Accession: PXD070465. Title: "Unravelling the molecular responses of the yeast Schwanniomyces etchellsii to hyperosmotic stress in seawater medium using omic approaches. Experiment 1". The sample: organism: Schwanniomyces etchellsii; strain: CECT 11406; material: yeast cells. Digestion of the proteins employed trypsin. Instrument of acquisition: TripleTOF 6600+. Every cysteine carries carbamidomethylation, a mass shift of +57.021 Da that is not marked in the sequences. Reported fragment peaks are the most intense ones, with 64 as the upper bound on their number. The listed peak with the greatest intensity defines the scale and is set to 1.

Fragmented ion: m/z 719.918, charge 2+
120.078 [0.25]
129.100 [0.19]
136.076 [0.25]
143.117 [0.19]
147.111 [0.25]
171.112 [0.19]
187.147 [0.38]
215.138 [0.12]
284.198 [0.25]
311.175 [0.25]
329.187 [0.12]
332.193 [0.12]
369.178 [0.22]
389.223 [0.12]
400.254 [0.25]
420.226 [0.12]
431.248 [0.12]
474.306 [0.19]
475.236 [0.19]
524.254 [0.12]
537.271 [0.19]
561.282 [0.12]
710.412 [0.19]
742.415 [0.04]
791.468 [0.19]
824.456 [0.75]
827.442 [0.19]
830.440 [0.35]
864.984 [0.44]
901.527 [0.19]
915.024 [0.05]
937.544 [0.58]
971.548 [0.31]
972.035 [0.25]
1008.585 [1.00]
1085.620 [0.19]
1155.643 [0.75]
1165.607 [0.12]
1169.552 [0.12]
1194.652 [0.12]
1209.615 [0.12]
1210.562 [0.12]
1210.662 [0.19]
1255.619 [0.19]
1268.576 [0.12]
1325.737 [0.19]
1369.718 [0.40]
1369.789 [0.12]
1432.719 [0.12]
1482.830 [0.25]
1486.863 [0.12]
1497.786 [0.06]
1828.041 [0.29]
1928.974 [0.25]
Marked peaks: 136.076 = imm. Y, 143.117 = a2, 147.111 = y1, 171.112 = b2, 284.198 = b3, 389.223 = int. GLFA, 710.412 = y6, 824.456 = y7, 937.544 = y8, 1008.585 = y9, 1155.643 = y10, 1325.737 = y12
First choice: LGLFAINTYSIVK
Reliability: firm, 99%
PTMs: none; Calculated monoisotopic mass: 1437.8232 Da; Share of listed intensity explained: 37%; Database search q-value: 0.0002; Residues the ladder does not order: T8-V12